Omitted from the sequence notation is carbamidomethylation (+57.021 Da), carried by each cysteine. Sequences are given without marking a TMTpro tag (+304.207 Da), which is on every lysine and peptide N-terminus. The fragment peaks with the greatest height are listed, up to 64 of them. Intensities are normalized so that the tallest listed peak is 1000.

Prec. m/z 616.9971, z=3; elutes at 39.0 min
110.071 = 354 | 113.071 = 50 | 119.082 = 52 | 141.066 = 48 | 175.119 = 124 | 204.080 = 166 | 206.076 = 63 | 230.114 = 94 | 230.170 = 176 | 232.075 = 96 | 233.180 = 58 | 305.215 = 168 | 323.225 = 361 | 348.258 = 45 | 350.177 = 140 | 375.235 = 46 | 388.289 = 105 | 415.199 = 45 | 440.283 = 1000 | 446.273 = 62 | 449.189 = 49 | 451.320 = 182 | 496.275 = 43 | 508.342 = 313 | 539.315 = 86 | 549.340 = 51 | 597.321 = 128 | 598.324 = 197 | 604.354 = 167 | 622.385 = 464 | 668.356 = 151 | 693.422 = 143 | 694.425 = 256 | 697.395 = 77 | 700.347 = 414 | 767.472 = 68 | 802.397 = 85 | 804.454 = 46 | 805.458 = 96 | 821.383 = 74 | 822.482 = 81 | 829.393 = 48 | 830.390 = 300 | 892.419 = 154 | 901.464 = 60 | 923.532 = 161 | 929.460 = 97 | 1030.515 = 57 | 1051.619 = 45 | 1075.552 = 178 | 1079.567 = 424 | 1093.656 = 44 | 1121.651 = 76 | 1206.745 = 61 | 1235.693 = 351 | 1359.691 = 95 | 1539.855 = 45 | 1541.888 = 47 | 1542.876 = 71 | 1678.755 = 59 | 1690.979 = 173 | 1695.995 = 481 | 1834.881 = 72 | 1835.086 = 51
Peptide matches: {"CAYEVTQANGK": "fairly high"}
Formula: C67[13C]14H131N17[15N]4O25S
Precursor mass error: -0.1 ppm
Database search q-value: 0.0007
Source protein: Syntaxin-binding protein 1 (Stxbp1, P61765)
Fragment assignments:
ion	m/z
y3	622.385
y2	508.342
y1	451.320
whole tag	305.215
y4	693.422
y5-NH3	804.454

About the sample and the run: Source organism: Rattus norvegicus. The sample: material: hippocampus; time: young adult (8 weeks old at start); tmt mix: ethanol gavage and water gavage rats; fraction: 2. The proteins had been digested by trypsin. For these measurements the instrument was Q Exactive HF.